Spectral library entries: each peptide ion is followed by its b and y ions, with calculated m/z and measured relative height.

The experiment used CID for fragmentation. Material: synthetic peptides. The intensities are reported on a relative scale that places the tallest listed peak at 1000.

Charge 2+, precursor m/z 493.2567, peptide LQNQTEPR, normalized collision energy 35
> (175.119 27) "y(1)"
> (242.150 319) "b(2)"
> (272.172 505) "y(2)"
> (315.664 5) "y(5)^2"
> (356.193 57) "b(3)"
> (372.685 45) "y(6)^2"
> (401.214 123) "y(3)"
> (436.715 106) "y(7)^2"
> (484.251 790) "b(4)"
> (502.262 172) "y(4)"
> (585.299 49) "b(5)"
> (630.321 99) "y(5)"
> (714.342 177) "b(6)"
> (744.363 1000) "y(6)"
> (811.394 8) "b(7)"
> (872.422 6) "y(7)"

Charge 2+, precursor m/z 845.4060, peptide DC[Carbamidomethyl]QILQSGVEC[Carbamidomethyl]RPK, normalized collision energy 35
> (244.166 7) "y(2)"
> (276.065 81) "b(2)"
> (400.267 39) "y(3)"
> (404.123 232) "b(3)"
> (423.219 7) "y(7)^2"
> (466.735 20) "y(8)^2"
> (517.208 278) "b(4)"
> (560.297 304) "y(4)"
> (587.306 55) "y(10)^2"
> (630.292 137) "b(5)"
> (643.848 75) "y(11)^2"
> (689.340 304) "y(5)"
> (707.877 60) "y(12)^2"
> (723.827 22) "b(12)^2"
> (758.350 55) "b(6)"
> (772.353 15) "b(13)^2"
> (787.893 1000) "y(13)^2"
> (788.408 1000) "y(6)"
> (902.404 22) "b(8)"
> (932.462 642) "y(8)"
> (1001.472 58) "b(9)"
> (1060.520 485) "y(9)"
> (1130.515 47) "b(10)"
> (1173.604 553) "y(10)"
> (1286.688 116) "y(11)"
> (1290.545 8) "b(11)"
> (1414.747 18) "y(12)"
> (1446.646 98) "b(12)"
> (1543.699 4) "b(13)"

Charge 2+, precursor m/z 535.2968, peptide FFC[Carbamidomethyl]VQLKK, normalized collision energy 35
> (258.679 1) "y(4)^2"
> (275.208 50) "y(2)"
> (295.144 145) "b(2)"
> (308.213 10) "y(5)^2"
> (388.228 345) "y(6)^2"
> (388.292 345) "y(3)"
> (455.175 161) "b(3)"
> (461.763 376) "y(7)^2"
> (462.244 376) "b(7)^2"
> (516.350 113) "y(4)"
> (554.243 26) "b(4)"
> (615.419 261) "y(5)"
> (682.302 51) "b(5)"
> (775.449 1000) "y(6)"
> (795.386 146) "b(6)"
> (922.518 64) "y(7)"
> (923.481 65) "b(7)"

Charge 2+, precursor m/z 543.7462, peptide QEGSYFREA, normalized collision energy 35
> (219.098 27) "y(2)"
> (258.108 128) "b(2)"
> (315.130 59) "b(3)"
> (343.169 91) "y(5)^2"
> (375.199 276) "y(3)"
> (402.162 146) "b(4)"
> (415.196 110) "y(7)^2"
> (434.701 162) "b(7)^2"
> (479.717 88) "y(8)^2"
> (499.222 1000) "b(8)^2"
> (522.267 952) "y(4)"
> (565.225 19) "b(5)"
> (685.330 189) "y(5)"
> (772.362 63) "y(6)"
> (829.384 134) "y(7)"
> (868.395 133) "b(7)"
> (958.427 23) "y(8)"
> (997.437 11) "b(8)"